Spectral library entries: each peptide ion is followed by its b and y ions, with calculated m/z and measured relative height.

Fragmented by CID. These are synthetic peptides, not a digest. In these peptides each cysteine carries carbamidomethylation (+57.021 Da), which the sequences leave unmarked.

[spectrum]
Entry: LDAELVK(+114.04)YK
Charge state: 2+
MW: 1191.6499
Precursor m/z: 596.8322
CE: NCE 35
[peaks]
229.118 : 18 b2, 300.155 : 11 b3, 310.176 : 27 y2, 382.737 : 6 y5++, 429.198 : 32 b4,
482.777 : 51 y7++, 523.779 : 8 b8++, 540.290 : 35 y8++, 542.282 : 29 b5, 552.314 : 100 y3,
641.350 : 29 b6, 651.382 : 90 y4, 764.466 : 60 y5, 883.488 : 22 b7, 893.509 : 22 y6,
964.546 : 36 y7, 1046.552 : 14 b8, 1079.573 : 6 y8

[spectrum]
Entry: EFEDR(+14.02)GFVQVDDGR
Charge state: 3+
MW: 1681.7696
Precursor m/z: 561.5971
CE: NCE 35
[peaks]
232.140 : 38 y2, 277.118 : 3 b2, 281.135 : 12 y5++, 345.164 : 38 y6++, 347.167 : 45 y3,
374.667 : 6 b6++, 394.698 : 34 y7++, 406.161 : 2 b3, 448.201 : 7 b7++, 462.194 : 100 y4,
468.233 : 2 y8++, 496.743 : 11 y9++, 497.735 : 29 b8++, 521.188 : 1 b4, 581.802 : 3 y10++,
611.299 : 33 b10++, 639.315 : 4 y11++, 668.812 : 5 b11++, 689.321 : 80 y6, 691.305 : 19 b5,
703.837 : 11 y12++, 726.326 : 9 b12++, 748.326 : 2 b6, 754.836 : 21 b13++, 788.390 : 13 y7,
895.394 : 6 b7, 994.463 : 8 b8, 1122.521 : 1 b9

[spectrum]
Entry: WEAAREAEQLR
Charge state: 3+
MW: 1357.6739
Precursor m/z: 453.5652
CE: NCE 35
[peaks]
175.119 : 1 y1, 288.203 : 6 y2, 308.674 : 1 y5++, 316.129 : 14 b2, 387.166 : 3 b3,
407.696 : 1 b7++, 416.262 : 10 y3, 472.217 : 1 b8++, 486.765 : 14 y8++, 522.283 : 100 y9++,
545.304 : 7 y4, 586.805 : 49 y10++, 614.305 : 10 b5, 616.341 : 6 y5

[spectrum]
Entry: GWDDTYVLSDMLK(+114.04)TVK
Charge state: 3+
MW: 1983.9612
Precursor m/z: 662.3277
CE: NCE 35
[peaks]
244.108 : 15 b2, 347.229 : 3 y3, 359.135 : 4 b3, 417.249 : 1 y6++, 474.162 : 2 b4,
518.279 : 5 y8++, 575.210 : 8 b5, 589.367 : 5 y4, 624.355 : 9 y10++, 702.451 : 3 y5,
705.887 : 5 y11++, 756.411 : 6 y12++, 813.924 : 15 y13++, 819.877 : 2 b13++, 833.491 : 2 y6,
837.341 : 2 b7, 870.401 : 2 b14++, 871.438 : 100 y14++, 919.935 : 3 b15++, 948.518 : 2 y7,
950.425 : 2 b8, 1035.550 : 3 y8, 1148.634 : 2 y9

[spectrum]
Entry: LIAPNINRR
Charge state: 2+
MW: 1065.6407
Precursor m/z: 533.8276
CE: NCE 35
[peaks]
175.119 : 16 y1, 227.175 : 31 b2, 298.213 : 10 b3, 331.220 : 3 y2, 336.699 : 3 y5++,
385.225 : 100 y6++, 395.265 : 1 b4, 420.744 : 92 y7++, 445.263 : 6 y3, 446.772 : 2 b8++,
477.286 : 20 y8++, 509.308 : 2 b5, 558.347 : 4 y4, 622.392 : 1 b6, 672.390 : 3 y5,
736.435 : 1 b7, 769.443 : 18 y6, 840.480 : 11 y7, 892.536 : 16 b8